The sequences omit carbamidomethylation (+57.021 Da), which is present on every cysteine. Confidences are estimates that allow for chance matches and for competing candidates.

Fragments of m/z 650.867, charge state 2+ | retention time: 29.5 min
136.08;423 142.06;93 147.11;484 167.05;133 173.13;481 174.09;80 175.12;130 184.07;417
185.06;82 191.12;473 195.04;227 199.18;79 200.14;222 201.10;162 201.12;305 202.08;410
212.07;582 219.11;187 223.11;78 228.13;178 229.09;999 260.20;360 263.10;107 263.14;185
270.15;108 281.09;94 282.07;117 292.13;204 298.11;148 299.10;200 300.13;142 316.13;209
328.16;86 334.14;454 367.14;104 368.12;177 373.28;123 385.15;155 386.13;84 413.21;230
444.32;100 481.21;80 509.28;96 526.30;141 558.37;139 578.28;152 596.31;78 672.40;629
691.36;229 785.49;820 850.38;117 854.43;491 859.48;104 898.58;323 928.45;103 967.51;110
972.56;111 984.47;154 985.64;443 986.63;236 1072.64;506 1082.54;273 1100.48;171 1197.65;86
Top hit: NNSSLLNNAIIK (high)
Chemical formula: C55H97N17O19; Calculated monoisotopic mass: 1299.7147 Da; Explained intensity: 57%; Neutral mass: 1299.719 Da; Stretches of unproven order: none
Fragment ions:
mz,ion
229.09,b2
785.49,y7
672.40,y6
212.07,b2-NH3
1072.64,y10
147.11,y1
173.13,internal SL-CO
184.07,internal NS-H2O
202.08,internal NS
260.20,y2
898.58,y8
201.12,internal SL
413.21,internal LNNA
200.14,internal LN-CO
316.13,b3
299.10,b3-NH3
228.13,internal LN
201.10,a2
385.15,b4-H2O
298.11,b3-H2O
300.13,internal NNA
558.37,y5
373.28,y3
928.45,b9
444.32,y4
386.13,b4-NH3
174.09,internal NS-CO
Probably co-isolated: AFDIYLNESTK (2+, m/z 650.83): b2 219.11, b3 334.14, y5 578.28, y6 691.36, y7 854.43, y8 967.51, y9 1082.54

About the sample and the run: Experimental condition: organism: Plasmodium falciparum; strain: NF54; extract: streptavidin pull-down of biotinylated proteins; method: nanoLC-MS/MS Orbitrap Exploris 480 DDA positive mode. For digestion, trypsin was used. Fragmentation = HCD.